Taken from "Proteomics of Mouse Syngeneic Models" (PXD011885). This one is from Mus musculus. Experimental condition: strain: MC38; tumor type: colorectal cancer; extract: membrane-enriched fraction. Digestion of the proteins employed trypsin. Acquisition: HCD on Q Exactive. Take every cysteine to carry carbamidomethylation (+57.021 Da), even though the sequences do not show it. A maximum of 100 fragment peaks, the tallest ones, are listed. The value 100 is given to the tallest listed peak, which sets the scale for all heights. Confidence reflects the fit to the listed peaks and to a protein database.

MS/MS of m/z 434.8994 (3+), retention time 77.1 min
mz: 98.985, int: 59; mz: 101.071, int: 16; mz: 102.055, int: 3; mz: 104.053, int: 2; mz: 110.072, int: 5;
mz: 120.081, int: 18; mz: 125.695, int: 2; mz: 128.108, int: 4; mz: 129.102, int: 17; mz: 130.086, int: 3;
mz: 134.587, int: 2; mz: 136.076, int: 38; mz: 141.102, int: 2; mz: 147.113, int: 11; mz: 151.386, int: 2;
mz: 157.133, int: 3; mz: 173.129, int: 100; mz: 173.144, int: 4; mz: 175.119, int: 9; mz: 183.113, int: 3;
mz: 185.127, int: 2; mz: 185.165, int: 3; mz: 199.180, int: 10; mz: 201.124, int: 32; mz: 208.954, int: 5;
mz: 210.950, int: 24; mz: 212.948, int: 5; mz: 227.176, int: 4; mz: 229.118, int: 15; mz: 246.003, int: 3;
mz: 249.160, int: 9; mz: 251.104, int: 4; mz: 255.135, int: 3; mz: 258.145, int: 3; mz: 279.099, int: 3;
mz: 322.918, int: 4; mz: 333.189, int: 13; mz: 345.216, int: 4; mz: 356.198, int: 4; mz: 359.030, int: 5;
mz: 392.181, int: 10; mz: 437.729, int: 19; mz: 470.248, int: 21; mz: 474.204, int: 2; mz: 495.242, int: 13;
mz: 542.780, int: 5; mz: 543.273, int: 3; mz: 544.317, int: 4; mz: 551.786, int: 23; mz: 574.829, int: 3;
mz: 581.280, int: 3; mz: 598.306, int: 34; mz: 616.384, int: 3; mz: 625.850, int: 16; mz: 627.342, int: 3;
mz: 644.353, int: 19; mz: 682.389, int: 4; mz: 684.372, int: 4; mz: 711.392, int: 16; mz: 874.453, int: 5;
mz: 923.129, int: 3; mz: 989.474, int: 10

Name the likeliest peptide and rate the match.
* TVLDYLQHTGR 99%

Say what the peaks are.
a2	173.13
Y immonium	136.08
y5	598.31
b2	201.12
y9^2+	551.79
y4	470.25
y7^2+	437.73
Q immonium	101.07
y6	711.39
internal LD	229.12
y8^2+	495.24
y3	333.19
y8	989.47
internal LDY	392.18
y1	175.12
y7	874.45
H immonium	110.07
y9-18^2+	542.78
y6^2+	356.20
internal DY-28	251.10
y5-17	581.28
internal DY	279.10
y9-17^2+	543.27
b2-18	183.11

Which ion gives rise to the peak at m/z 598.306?
That's y5 at m/z 598.306, in other words the last 5 residues (QHTGR), charge 1+.

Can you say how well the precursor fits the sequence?
The expected m/z is 434.8982, making the error +2.7 ppm.

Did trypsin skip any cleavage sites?
There are none.